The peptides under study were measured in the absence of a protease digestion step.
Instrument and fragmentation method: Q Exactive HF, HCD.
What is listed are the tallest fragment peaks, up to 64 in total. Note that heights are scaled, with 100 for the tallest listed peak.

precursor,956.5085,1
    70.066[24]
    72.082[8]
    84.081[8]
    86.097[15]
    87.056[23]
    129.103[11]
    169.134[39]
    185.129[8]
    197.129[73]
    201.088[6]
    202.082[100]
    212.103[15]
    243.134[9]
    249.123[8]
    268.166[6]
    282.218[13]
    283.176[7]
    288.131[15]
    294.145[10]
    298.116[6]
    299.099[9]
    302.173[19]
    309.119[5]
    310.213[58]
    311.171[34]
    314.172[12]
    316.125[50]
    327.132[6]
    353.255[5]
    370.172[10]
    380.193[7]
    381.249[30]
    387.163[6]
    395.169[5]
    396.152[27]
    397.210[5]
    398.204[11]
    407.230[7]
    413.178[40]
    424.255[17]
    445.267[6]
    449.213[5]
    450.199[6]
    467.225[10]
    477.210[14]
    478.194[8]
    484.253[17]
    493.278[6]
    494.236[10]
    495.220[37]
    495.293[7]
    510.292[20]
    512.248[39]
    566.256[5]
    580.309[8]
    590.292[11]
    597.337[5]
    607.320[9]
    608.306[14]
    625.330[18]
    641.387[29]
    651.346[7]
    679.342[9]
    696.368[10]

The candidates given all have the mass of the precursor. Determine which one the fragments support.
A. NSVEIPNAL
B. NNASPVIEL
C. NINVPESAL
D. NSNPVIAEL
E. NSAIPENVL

Candidate D, NSNPVIAEL.

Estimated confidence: secure, 99%
Annotated peaks:
445.27,y4
641.39,y6
202.08,b2
316.13,b3
413.18,b4
512.25,b5
625.33,b6
696.37,b7
243.13,y2-18
314.17,y3-18
395.17,b4-18
396.15,b4-17
494.24,b5-18
495.22,b5-17
607.32,b6-18
608.31,b6-17
679.34,b7-17
87.06,a1
288.13,a3
484.25,a5
597.34,a6
169.13,PV-28 internal
185.13,IA internal
197.13,PV internal
201.09,AE internal
212.10,NP internal
310.21,PVI internal
311.17,NPV internal
381.25,PVIA internal
398.20,SNPV internal
424.26,NPVI internal
510.29,PVIAE internal
70.07,immonium P
72.08,immonium V
86.10,immonium L/I